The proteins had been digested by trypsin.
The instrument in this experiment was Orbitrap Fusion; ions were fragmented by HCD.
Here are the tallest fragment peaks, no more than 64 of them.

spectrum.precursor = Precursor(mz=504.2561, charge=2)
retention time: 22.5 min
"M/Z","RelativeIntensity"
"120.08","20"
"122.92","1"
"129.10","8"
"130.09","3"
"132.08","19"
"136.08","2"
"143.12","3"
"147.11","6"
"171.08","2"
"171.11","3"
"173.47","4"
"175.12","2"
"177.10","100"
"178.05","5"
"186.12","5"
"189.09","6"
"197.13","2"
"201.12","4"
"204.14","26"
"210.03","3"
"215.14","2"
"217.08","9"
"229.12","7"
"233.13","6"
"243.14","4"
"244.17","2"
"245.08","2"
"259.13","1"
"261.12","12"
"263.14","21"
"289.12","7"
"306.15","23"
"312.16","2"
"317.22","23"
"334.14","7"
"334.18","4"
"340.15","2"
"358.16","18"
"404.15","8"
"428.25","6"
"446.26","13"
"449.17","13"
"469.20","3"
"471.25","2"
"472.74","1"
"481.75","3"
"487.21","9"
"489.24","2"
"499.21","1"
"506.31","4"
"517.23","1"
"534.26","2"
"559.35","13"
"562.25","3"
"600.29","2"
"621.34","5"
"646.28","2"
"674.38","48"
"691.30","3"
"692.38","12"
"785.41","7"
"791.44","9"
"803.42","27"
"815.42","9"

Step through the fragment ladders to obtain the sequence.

The precursor m/z of 504.2561 at charge 2+ translates to a neutral mass of 1006.498 Da.

y ladder from the C-terminus, baseline water + proton = 19.018:
y1 147.11: +128.09 = K
y2 204.14: +57.03 = G
y3 317.22: +113.08 = L/I
y4 446.26: +129.04 = E
y5 559.35: +113.09 = L/I
y6 674.38: +115.03 = D
y7 803.42: +129.04 = E
The gap from the last y ion to the whole peptide (MH+) is 204.08, which corresponds to F with the terminal +57.02

b series, N-terminal end first, starting from the mass of a proton (1.007):
b2 334.14: +333.13 = a gap, perhaps F + W, or M(+15.99) + W
b3 449.17: +115.03 = D
b4 562.25: +113.08 = L/I
b5 691.30: +129.05 = E
Difference between MH+ less water and the last b ion: 298.19 = a gap, not read here

Match: [Carbamidomethyl]-FEDIEIGK, calculated mass 1006.497 Da. Caveat: nothing in these steps tells L from I.

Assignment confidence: good
Assignments:
y1+ 147.11
y2+ 204.14
y3+ 317.22
y4+ 446.26
y5+ 559.35
y6+ 674.38
y7+ 803.42
b2+ 334.14
b3+ 449.17
b4+ 562.25
b5+ 691.30
y1-H2O+ 129.10
y1-NH3+ 130.09
y2-H2O+ 186.12
y4-H2O+ 428.25
y7-H2O+ 785.41
a1+ 177.10
a2+ 306.15
a4+ 534.26
internal IG-CO 143.12
internal IG 171.11
internal DI-CO 201.12
internal IE-CO 215.14
internal ED-CO 217.08
internal DI 229.12
internal IE 243.14
internal ED 245.08
internal EDI-H2O 340.15
internal EDI 358.16
internal DIEI 471.25
internal EDIE 487.21
Imm-F 120.08